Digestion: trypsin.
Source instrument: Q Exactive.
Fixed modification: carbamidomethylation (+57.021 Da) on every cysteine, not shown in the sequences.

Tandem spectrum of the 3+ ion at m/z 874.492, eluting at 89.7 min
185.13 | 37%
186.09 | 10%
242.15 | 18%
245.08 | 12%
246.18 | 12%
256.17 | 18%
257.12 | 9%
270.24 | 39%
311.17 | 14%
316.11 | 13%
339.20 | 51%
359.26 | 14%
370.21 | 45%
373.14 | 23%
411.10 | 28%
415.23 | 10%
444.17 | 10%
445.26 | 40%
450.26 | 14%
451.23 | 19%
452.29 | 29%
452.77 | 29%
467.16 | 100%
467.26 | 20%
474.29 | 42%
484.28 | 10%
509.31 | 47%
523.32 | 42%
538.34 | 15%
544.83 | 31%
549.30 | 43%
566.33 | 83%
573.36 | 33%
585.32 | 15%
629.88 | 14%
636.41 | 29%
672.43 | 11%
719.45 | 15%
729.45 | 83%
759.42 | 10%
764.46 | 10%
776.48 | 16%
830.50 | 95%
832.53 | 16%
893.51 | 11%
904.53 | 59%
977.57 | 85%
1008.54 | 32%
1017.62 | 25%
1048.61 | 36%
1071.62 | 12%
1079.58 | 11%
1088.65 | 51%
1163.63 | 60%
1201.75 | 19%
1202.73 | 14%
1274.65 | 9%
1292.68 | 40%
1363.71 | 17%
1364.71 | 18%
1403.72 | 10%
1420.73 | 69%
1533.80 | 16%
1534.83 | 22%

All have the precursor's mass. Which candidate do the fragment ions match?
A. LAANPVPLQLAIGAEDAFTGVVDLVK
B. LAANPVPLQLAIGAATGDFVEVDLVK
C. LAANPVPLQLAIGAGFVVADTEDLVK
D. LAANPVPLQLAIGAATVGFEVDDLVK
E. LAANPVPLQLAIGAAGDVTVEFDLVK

Final answer: A, LAANPVPLQLAIGAEDAFTGVVDLVK. Number of matched b and y ions: 21 for A, 18 for B, 17 for C, 17 for D and 17 for E.

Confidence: 0.99
Ions assigned: {"y2+ +VK": 246.18, "y3+ +L": 359.26, "y4+ +D": 474.29, "y5+ +V": 573.36, "y6+ +V": 672.43, "y7+ +G": 729.45, "y8+ +T": 830.50, "y9+ +F": 977.57, "y10+ +A": 1048.61, "y11+ +D": 1163.63, "y12+ +E": 1292.68, "y13+ +A": 1363.71, "y14+ +G": 1420.73, "b2+ +LA": 185.13, "b3+ +A": 256.17, "b4+ +N": 370.21, "b5+ +P": 467.26, "b6+ +V": 566.33, "b9+ +PLQ": 904.53, "b10+ +L": 1017.62, "b11+ +A": 1088.65, "y14-NH3+": 1403.72, "b6-NH3+": 549.30, "b11-NH3+": 1071.62, "a6+": 538.34, "internal AN": 186.09, "internal LQ": 242.15, "internal ED": 245.08, "internal AAN": 257.12, "internal NPV": 311.17, "internal AED": 316.11, "internal PLQ": 339.20, "internal GAED": 373.14, "internal PLQL": 452.29, "internal PLQLA": 523.32, "internal PLQLAI": 636.41, "y13+ 13C": 1364.71}